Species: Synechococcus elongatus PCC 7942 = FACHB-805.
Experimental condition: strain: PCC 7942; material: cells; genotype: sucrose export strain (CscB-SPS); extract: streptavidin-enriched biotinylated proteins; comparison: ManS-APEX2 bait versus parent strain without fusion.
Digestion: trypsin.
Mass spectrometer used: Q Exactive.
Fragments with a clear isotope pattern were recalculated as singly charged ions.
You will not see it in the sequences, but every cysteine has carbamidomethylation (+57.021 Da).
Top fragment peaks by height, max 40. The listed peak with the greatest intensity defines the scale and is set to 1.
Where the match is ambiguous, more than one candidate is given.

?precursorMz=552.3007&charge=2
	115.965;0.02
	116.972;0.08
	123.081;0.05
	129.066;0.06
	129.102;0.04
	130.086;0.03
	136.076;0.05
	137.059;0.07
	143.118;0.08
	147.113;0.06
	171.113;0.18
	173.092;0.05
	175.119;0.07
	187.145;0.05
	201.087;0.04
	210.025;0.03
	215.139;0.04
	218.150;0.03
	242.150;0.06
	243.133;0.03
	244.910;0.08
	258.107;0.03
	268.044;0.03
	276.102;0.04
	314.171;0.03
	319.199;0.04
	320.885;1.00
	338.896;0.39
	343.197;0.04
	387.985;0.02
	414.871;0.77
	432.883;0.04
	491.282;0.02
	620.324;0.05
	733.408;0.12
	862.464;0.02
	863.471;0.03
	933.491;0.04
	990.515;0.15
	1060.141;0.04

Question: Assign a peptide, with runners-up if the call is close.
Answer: IGAELETATAK
Posterior probability: 0.99
Runners-up: nothing close

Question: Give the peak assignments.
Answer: y1-18 = 129.102 | y1-17 = 130.086 | a2 = 143.118 | y1 = 147.113 | b2 = 171.113 | y2 = 218.150 | b3 = 242.150 | GAE internal = 258.107 | AEL internal = 314.171 | y3 = 319.199 | y5 = 491.282 | y6 = 620.324 | y7 = 733.408 | y9 = 933.491 | y10 = 990.515

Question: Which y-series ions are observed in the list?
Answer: y1, y2, y3, y5, y6, y7, y9 and y10.

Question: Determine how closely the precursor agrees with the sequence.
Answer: The expected m/z is 552.3008, making the error -0.1 ppm.

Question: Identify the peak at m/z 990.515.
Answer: Assignment for m/z 990.515: y10, i.e. the last 10 residues (GAELETATAK), charge 1+.

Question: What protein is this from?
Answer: Pleiotropic regulatory protein-like (Synpcc7942_0071, Q31S66), residues 24 to 34.